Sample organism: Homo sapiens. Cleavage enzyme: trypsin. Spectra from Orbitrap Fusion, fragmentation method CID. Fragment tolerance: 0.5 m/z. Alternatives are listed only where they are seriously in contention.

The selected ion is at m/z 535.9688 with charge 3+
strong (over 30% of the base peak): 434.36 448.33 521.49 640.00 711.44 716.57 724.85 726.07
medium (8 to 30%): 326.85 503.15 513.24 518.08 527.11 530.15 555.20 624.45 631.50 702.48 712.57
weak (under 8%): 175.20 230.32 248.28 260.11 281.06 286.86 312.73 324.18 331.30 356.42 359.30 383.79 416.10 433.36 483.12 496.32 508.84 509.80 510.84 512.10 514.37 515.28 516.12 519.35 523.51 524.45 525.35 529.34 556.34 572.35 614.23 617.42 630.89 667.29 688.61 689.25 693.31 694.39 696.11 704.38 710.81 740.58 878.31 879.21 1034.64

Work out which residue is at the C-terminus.
That is arginine (R).

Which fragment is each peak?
[(175.20, "y1 +R"), (513.24, "y4 +PAK[Acetyl]"), (614.23, "y5 +T"), (711.44, "y6 +P"), (356.42, "y6^2+"), (1034.64, "y9 +PPE"), (518.08, "y9^2+"), (624.45, "y11^2+ +GR"), (359.30, "b1 +[TMT6plex]-E"), (572.35, "b3 +GR"), (448.33, "b6^2+ +PPE"), (631.50, "b10^2+"), (716.57, "b11^2+ +K[Acetyl]"), (555.20, "b3-17"), (331.30, "a1"), (530.15, "prec-18^3+"), (514.37, "y4 M+1"), (556.34, "b3-17 M+1"), (712.57, "y6 M+1")]

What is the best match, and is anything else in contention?
[TMT6plex]-EGRPPEPTPAK[Acetyl]R (high, 99%)

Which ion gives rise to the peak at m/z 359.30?
m/z 359.30 is due to b1, that is, the first residue (E), charge 1+.